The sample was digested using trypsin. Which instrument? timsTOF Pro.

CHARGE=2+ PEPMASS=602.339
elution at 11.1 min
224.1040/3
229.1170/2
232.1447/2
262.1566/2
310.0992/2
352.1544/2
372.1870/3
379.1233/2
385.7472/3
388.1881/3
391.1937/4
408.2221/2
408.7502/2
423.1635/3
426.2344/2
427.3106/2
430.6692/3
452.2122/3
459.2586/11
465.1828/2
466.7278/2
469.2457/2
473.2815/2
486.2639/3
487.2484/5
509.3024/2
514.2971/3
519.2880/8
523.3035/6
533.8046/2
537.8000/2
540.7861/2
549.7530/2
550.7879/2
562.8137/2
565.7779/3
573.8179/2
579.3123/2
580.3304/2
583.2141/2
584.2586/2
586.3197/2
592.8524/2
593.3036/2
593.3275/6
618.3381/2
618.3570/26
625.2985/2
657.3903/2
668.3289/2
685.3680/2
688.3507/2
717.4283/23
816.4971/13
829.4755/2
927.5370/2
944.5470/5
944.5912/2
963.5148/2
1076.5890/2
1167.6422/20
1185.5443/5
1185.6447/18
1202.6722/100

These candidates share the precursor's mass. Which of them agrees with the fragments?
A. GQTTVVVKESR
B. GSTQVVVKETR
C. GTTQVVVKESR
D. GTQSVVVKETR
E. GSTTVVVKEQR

GTTQVVVKESR (C).

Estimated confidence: secure
Interpreted peaks: 388.19 (b4+), 391.19 (y3+), 408.75 (y7++), 459.26 (a5+), 469.25 (b5-H2O+), 487.25 (b5+), 514.30 (y9-H2O++), 519.29 (y4+), 523.30 (y9++), 573.82 (y10++), 586.32 (b6+), 593.33 (p-H2O++), 618.36 (y5+), 717.43 (y6+), 816.50 (y7+), 927.54 (y8-NH3+), 944.55 (y8+)